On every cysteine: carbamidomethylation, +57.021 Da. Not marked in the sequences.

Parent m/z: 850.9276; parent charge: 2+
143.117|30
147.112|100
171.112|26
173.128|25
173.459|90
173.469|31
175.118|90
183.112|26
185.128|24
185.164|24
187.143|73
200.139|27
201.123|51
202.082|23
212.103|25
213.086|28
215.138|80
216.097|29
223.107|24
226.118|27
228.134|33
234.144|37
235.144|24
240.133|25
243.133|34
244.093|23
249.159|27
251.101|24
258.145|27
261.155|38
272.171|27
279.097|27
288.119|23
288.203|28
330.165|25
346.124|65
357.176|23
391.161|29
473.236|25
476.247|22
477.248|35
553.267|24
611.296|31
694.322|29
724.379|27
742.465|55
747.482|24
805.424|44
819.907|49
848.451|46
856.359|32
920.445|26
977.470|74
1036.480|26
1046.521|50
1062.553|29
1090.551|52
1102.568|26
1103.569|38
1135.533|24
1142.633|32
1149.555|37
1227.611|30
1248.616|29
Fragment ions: 147.112 -> y1, 185.164 -> a2, 216.097 -> int(GAS), 244.093 -> int(N(deam)GA), 477.248 -> y4, 611.296 -> b5, 694.322 -> y13++, 724.379 -> b6, 805.424 -> y8, 920.445 -> y9, 977.470 -> y10, 1090.551 -> y11, 1227.611 -> y12
ID: IVTCHLGN(deam)GASLCAVK
ID confidence: very high
Formula: C71H121N21O23S2 | Calculated mass: 1699.8386 Da | Bond coverage: 8 of 15 | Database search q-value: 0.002 | Measured neutral mass: 1699.841 Da

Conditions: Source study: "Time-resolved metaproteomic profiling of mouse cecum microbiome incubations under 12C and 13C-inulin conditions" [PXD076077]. Mouse cecal microbial communities were incubated anaerobically in diluted medium with inulin, either unlabeled or uniformly 13C-labeled, to trace substrate assimilation into proteins by proteomic stable isotope probing. Samples were taken over a 24-hour time course (0–24 h) with biological replicates and analysed by label-free metaproteomics. The enzyme used for digestion was trypsin. Measured on Orbitrap Fusion (HCD).